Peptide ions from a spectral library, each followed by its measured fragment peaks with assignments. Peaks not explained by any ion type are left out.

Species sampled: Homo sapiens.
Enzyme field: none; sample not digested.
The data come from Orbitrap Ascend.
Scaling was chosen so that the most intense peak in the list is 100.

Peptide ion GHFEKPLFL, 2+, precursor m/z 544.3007
110.07 <4> [imm H]
120.08 <17> [imm F]
132.10 <4> [y(1)]
167.09 <14> [a(2)]
183.15 <10> [internal PL-CO]
195.09 <79> [b(2)]
211.14 <7> [internal PL]
279.17 <21> [y(2)]
324.15 <4> [b(3)-H2O]
339.24 <1> [internal KPL]
342.16 <19> [b(3)]
358.21 <6> [internal PLF]
468.28 <2> [internal EKPL]
471.20 <9> [b(4)]
486.31 <3> [internal KPLF]
489.31 <23> [y(4)]
535.30 <4> [prec-H2O^2+]
599.30 <5> [b(5)]
617.40 <7> [y(5)]
746.45 <13> [y(6)]
781.43 <9> [a(7)]
809.43 <29> [b(7)]
893.51 <52> [y(7)]
928.50 <38> [a(8)]
956.50 <36> [b(8)]
1030.57 <14> [y(8)]
1087.60 <100> [prec]
Chance of being right: 0.99